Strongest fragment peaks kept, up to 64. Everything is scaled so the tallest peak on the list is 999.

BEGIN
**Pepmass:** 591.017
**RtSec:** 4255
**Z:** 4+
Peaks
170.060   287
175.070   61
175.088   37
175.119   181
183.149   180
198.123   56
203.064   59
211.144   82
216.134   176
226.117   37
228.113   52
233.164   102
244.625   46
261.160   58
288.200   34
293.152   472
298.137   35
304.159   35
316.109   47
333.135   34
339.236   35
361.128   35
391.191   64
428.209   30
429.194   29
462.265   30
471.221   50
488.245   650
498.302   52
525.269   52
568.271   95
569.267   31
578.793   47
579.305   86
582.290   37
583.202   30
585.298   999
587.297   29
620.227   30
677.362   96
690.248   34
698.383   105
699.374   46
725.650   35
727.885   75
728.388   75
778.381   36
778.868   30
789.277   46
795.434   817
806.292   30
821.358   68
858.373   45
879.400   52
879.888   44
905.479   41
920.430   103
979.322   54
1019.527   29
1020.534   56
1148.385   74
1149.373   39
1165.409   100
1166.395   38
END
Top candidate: WC(pam)DKSDEDDWSKPLPPSER
Conf.: 0.90
Chemical formula: C102H149N27O36S
Calculated monoisotopic mass: 2360.0379 Da
Explained intensity: 70%
Bond coverage: 13 of 18
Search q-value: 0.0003
Fragment assignments: y1 = 175.12 | y2 = 304.16 | y3 = 391.19 | y4 = 488.25 | y4++ = 244.63 | y5 = 585.30 | y5++ = 293.15 | y6 = 698.38 | y7 = 795.43 | y8++ = 462.27 | y13++ = 778.38 | y15++ = 879.40 | y18+++ = 725.65 | b2 = 361.13 | b9 = 1165.41 | b9++ = 583.20 | y4-NH3 = 471.22 | y5-NH3 = 568.27 | b6-NH3 = 789.28 | b9-NH3 = 1148.39 | b14-H2O++ = 879.89 | a2 = 333.14 | int(SD-CO) = 175.07 | int(PL-CO) = 183.15 | int(KS-H2O) = 198.12 | int(SD) = 203.06 | int(PL) = 211.14 | int(KS) = 216.13 | int(KPL) = 339.24

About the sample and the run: Organism(s): Mus musculus. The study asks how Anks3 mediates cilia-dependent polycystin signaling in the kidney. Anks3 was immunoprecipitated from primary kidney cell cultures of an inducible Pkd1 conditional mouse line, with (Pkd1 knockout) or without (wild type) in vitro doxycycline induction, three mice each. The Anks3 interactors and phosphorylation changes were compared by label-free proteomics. The sample: strain: Pkd1 flox/flox; Pax8rtTA; TetOCre; material: primary kidney cell culture; extract: anti-Anks3 immunoprecipitate, 75 kDa gel band. The proteins had been digested by trypsin. MS used: Q Exactive Plus.